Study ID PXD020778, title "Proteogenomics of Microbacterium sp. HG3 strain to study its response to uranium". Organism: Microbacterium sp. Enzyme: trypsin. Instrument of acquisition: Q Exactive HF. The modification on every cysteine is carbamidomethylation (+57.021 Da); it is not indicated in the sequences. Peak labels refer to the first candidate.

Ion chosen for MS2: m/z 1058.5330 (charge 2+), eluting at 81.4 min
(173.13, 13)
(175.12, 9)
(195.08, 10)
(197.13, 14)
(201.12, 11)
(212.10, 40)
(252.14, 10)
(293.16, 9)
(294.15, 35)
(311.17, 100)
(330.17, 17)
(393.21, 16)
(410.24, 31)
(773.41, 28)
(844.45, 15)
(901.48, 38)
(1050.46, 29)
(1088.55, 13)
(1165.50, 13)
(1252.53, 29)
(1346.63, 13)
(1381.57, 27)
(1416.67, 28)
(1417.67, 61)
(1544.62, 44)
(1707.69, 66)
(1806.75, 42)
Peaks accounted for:
y9: 901.48
y13: 1416.67
y7: 773.41
b3: 330.17
y8: 844.45
a2: 173.13
b2: 201.12
y1: 175.12
Assignment: TVEVATVAEEWGAPEASTIR
Confidence: 0.90
Modifications: none
Calculated monoisotopic mass: 2115.0484 Da
Share of listed intensity explained: 21%
Observed mass: 2115.051 Da
Stretches of unproven order: T1-V2, V4-V7, A8-W11, P14-I19
Looks chimeric with: NPVVYYESDWGSEEWTR/2 at m/z 1058.97, with b2 212.10, b3 311.17, b4 410.24, y8 1050.46, y10 1252.53, y11 1381.57, y12 1544.62, y13 1707.69, y14 1806.75